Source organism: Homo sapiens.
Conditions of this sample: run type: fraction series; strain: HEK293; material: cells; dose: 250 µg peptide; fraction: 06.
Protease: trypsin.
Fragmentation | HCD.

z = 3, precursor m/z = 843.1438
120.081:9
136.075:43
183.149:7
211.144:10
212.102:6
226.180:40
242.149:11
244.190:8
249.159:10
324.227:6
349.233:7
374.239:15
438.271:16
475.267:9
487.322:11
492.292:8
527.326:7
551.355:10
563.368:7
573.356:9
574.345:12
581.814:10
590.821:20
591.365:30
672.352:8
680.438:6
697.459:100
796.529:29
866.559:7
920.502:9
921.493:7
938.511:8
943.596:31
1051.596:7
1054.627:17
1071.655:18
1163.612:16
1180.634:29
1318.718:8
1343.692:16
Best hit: QLLHVPYSLEYIQFVPLLNLK
Assignment confidence: confident
Next best: none
Error: -6.1 ppm | Matched intensity: 81% | Protein match: Gem-associated protein 4 (GEMIN4, P57678) | Protein's organism: Homo sapiens | Precursor neutral mass: 2526.410 Da | Residues whose order the peaks leave open: Q1-L2, L3-H4, P6-S8, P16-L17, N19-K21
Explained peaks:
* 374.239 = y3
* 487.322 = y4
* 697.459 = y6
* 349.233 = y6²⁺
* 796.529 = y7
* 943.596 = y8
* 1071.655 = y9
* 242.149 = b2
* 492.292 = b4
* 591.365 = b5
* 938.511 = b8
* 1051.596 = b9
* 1180.634 = b10
* 590.821 = b10²⁺
* 1343.692 = b11
* 672.352 = b11²⁺
* 680.438 = y6-NH3
* 1054.627 = y9-NH3
* 475.267 = b4-NH3
* 1163.612 = b10-NH3
* 581.814 = b10-H2O²⁺
* 563.368 = a5
* 183.149 = internal-PL-CO
* 211.144 = internal-PL
* 324.227 = internal-PLL
* 438.271 = internal-PLLN
* 551.355 = internal-PLLNL
* 120.081 = imm(F)
* 136.075 = imm(Y)